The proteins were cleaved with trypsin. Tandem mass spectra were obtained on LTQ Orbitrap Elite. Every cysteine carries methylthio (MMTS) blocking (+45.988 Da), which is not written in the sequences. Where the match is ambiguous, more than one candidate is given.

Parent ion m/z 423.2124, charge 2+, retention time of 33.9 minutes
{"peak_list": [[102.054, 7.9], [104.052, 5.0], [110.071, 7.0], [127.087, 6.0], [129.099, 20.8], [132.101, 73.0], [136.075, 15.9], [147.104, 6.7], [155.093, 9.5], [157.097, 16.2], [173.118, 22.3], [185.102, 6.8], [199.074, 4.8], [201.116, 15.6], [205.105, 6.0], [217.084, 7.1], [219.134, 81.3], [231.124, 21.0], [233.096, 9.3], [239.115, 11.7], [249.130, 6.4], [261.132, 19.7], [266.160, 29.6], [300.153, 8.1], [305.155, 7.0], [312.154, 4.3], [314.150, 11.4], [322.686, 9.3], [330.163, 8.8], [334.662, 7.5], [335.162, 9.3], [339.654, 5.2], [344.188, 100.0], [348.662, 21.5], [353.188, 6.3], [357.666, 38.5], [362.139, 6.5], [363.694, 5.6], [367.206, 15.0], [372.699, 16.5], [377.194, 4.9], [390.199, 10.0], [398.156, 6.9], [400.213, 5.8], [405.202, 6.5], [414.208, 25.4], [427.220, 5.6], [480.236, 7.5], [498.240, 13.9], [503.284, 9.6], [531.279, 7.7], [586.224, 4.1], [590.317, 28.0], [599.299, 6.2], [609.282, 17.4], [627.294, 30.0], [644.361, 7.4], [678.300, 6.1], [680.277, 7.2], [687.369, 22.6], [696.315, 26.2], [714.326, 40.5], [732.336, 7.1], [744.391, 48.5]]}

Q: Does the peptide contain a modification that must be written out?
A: No, nothing to report.

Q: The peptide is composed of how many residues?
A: Length: 7 residues.

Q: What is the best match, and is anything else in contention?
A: KHTMESL
Conf.: 90%

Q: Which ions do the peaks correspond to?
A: 102.054 = imm(E), 104.052 = imm(M), 110.071 = imm(H), 132.101 = y1, 217.084 = internal ES, 219.134 = y2, 233.096 = internal TM, 239.115 = internal HT, 249.130 = b2-17, 266.160 = b2, 314.150 = b5^2+, 330.163 = y3-18, 348.662 = b6-18^2+, 357.666 = b6^2+, 362.139 = internal TME, 367.206 = b3, 414.208 = parent-18^2+, 480.236 = b4-18, 498.240 = b4, 599.299 = a5, 609.282 = b5-18, 627.294 = b5, 696.315 = b6-18, 714.326 = b6